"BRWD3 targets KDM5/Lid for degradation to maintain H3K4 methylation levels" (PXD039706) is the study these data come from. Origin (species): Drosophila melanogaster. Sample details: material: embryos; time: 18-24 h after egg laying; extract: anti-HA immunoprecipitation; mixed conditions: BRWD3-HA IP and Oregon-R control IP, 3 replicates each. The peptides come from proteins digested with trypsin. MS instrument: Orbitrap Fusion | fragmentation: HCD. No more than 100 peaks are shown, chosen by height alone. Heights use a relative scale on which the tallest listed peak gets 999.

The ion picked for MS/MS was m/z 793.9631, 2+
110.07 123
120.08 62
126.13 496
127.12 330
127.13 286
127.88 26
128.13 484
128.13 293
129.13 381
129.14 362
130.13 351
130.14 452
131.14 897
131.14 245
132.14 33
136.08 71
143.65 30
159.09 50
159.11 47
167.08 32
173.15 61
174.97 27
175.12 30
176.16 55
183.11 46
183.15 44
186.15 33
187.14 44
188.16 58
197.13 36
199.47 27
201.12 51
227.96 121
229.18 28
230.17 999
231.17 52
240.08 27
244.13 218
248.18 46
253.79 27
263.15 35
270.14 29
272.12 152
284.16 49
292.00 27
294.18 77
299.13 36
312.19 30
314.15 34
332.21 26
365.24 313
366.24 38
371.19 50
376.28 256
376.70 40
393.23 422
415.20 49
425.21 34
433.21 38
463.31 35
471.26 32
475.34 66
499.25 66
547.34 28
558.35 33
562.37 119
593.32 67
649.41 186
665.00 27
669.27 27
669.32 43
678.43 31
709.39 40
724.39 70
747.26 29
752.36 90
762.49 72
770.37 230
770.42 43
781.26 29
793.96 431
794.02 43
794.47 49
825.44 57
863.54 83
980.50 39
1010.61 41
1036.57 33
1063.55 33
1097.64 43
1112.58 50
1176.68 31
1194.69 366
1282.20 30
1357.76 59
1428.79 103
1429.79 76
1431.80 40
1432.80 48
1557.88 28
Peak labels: 120.08 is immonium F; 126.13 is reporter; 127.12 is reporter; 127.13 is reporter; 128.13 is reporter; 128.13 is reporter; 129.13 is reporter; 129.14 is reporter; 130.13 is reporter; 130.14 is reporter; 131.14 is reporter; 131.14 is reporter; 132.14 is reporter isotope; 136.08 is immonium Y; 230.17 is tag ion; 231.17 is tag ion isotope; 365.24 is a1; 366.24 is a1 isotope; 376.28 is y1; 393.23 is b1; 433.21 is PSFT internal; 475.34 is y2; 562.37 is y3; 649.41 is y4; 724.39 is b4; 762.49 is y5; 793.96 is precursor^2+; 825.44 is b5; 863.54 is y6; 1010.61 is y7; 1097.64 is y8; 1112.58 is b8; 1176.68 is y9-H2O; 1194.69 is y9
Possible identities:
* [+229.1629]-YPSFTLSSVK[+229.1629]	almost certain
Molecular formula: C69[13C]8H121N13[15N]2O20 | Mass error: -0.3 ppm | Bonds covered: 9 of 9 | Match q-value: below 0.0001 | Neutral mass: 1585.912 Da